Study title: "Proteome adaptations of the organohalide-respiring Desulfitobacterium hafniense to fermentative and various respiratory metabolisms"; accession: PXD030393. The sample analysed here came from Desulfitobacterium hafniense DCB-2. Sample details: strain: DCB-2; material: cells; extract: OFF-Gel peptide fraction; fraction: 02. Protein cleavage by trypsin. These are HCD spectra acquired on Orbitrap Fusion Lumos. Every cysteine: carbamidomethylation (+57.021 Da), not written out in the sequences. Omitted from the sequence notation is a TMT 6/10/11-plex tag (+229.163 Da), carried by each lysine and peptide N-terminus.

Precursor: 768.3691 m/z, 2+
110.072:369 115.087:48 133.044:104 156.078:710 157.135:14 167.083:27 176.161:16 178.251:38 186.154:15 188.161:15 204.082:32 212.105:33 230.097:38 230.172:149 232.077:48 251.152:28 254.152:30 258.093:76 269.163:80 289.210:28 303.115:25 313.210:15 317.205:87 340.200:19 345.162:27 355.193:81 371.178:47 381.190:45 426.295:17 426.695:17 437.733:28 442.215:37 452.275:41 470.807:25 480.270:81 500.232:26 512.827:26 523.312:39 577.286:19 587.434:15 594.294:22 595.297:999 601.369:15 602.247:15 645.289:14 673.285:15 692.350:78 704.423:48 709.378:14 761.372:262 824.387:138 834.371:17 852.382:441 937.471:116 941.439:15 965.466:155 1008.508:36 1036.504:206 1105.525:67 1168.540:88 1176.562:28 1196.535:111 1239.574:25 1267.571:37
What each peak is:
156.078 y1
269.163 y2
340.200 y3
500.232 y4
941.439 y8
317.205 b1
480.270 b2
595.297 b3
692.350 b4
852.382 b5
965.466 b6
1036.504 b7
1196.535 b8
1267.571 b9
251.152 y2-H2O
577.286 b3-H2O
834.371 b5-H2O
289.210 a1
452.275 a2
824.387 a5
937.471 a6
1008.508 a7
1168.540 a8
1239.574 a9
204.082 int(AC-CO)
230.097 int(PC-CO)
232.077 int(AC)
258.093 int(PC)
303.115 int(ACA)
345.162 int(CLA)
371.178 int(PCL)
442.215 int(PCLA)
602.247 int(PCLAC)
673.285 int(PCLACA)
110.072 imm H
133.044 imm C(cam)
230.172 tag ion
First choice: SYDPCLACAIH 0.99
PTMs: only the fixed ones | Chemical formula: C63[13C]4H103N16[15N]O20S2 | Calculated monoisotopic mass: 1534.7111 Da | Share of listed intensity explained: 82% | From protein: Hydrogen:quinone oxidoreductase (Dhaf_2742, B8FWF6) | Protein positions: 493-503 | Species: Desulfitobacterium hafniense | Neutral mass: 1534.724 Da | Specificity: one end was not made by the enzyme | Order not fixed by the main ion series: none